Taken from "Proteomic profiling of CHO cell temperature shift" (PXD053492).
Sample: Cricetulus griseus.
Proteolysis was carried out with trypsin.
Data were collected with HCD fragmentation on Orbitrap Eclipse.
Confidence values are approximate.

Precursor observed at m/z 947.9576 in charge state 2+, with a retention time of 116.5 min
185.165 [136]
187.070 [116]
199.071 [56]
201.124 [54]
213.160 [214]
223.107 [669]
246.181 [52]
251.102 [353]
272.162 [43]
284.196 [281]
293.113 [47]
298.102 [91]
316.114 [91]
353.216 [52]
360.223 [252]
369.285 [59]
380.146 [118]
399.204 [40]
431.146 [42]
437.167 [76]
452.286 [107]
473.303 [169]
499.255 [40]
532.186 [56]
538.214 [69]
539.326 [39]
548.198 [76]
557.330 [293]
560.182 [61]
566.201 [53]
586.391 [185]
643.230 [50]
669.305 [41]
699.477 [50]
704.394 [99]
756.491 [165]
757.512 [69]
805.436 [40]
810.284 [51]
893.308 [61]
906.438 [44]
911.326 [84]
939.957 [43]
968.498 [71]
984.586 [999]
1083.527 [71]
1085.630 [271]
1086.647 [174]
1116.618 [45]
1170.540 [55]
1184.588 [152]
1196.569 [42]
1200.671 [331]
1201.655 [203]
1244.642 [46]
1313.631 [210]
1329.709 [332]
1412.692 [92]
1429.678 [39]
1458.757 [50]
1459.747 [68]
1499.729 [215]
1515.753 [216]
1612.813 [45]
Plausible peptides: {"SYEGEEDTPMGLLLGGVK": "99%"}
PTMs: none
Chemical formula: C82H131N19O30S
Precursor error: -1.2 ppm
Share of listed intensity explained: 63%
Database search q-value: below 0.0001
Residues whose order the peaks leave open: S1-Y2, P9-M10, V17-K18
Ions assigned:
246.181	y2
360.223	y4
473.303	y5
586.391	y6
699.477	y7
756.491	y8
984.586	y10
1085.630	y11
1200.671	y12
1329.709	y13
1458.757	y14
1515.753	y15
251.102	b2
380.146	b3
437.167	b4
566.201	b5
810.284	b7
911.326	b8
548.198	b5-H2O
893.308	b8-H2O
223.107	a2
538.214	a5
187.070	internal-EG
284.196	internal-GLL
293.113	internal-YE
298.102	internal-EGE-H2O
316.114	internal-EGE
399.204	internal-PMGL